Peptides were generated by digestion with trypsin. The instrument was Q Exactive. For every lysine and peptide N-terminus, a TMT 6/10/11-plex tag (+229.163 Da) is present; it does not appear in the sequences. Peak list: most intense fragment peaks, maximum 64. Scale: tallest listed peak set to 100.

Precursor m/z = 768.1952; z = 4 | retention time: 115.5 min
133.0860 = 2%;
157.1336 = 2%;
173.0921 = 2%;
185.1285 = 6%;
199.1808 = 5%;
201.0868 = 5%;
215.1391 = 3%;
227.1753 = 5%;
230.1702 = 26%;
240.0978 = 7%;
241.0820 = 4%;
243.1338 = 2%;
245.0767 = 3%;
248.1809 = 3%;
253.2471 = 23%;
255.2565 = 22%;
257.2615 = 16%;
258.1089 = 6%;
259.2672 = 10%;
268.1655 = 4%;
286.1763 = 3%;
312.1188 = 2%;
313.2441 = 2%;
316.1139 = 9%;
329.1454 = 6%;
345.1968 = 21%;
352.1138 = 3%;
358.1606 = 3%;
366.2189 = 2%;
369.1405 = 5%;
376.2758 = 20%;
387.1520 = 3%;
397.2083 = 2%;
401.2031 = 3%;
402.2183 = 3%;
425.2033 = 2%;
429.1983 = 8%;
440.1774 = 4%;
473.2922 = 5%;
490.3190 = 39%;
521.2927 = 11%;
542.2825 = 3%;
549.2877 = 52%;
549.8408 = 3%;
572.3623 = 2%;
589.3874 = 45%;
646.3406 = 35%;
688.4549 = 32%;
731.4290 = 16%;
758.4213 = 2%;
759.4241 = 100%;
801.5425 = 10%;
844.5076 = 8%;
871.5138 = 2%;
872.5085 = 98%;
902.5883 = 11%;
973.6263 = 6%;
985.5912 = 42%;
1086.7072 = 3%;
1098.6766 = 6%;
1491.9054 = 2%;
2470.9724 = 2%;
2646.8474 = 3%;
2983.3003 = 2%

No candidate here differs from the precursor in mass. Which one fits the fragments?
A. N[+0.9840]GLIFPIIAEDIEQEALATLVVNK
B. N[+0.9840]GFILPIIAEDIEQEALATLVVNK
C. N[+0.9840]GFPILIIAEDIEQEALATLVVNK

Candidate C: N[+0.9840]GFPILIIAEDIEQEALATLVVNK. For the b and y ions, the match counts are 13 for A, 14 for B and 16 for C.

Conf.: high
Interpreted peaks: [(376.2758, "y1"), (490.3190, "y2"), (589.3874, "y3"), (688.4549, "y4"), (801.5425, "y5"), (902.5883, "y6"), (973.6263, "y7"), (1086.7072, "y8"), (345.1968, "b1"), (402.2183, "b2"), (549.2877, "b3"), (646.3406, "b4"), (759.4241, "b5"), (872.5085, "b6"), (985.5912, "b7"), (1098.6766, "b8"), (473.2922, "y2-NH3"), (572.3623, "y3-NH3"), (521.2927, "a3"), (731.4290, "a5"), (844.5076, "a6"), (157.1336, "internal IA-CO"), (173.0921, "internal AT"), (185.1285, "internal IA"), (199.1808, "internal IL-CO"), (201.0868, "internal AE"), (215.1391, "internal TL"), (227.1753, "internal IL"), (240.0978, "internal EQ-H2O"), (243.1338, "internal IE"), (245.0767, "internal ED"), (258.1089, "internal EQ"), (268.1655, "internal LAT-H2O"), (286.1763, "internal LAT"), (316.1139, "internal AED"), (329.1454, "internal QEA"), (358.1606, "internal EDI"), (369.1405, "internal EQE-H2O"), (387.1520, "internal EQE"), (429.1983, "internal IAED"), (230.1702, "intact tag")]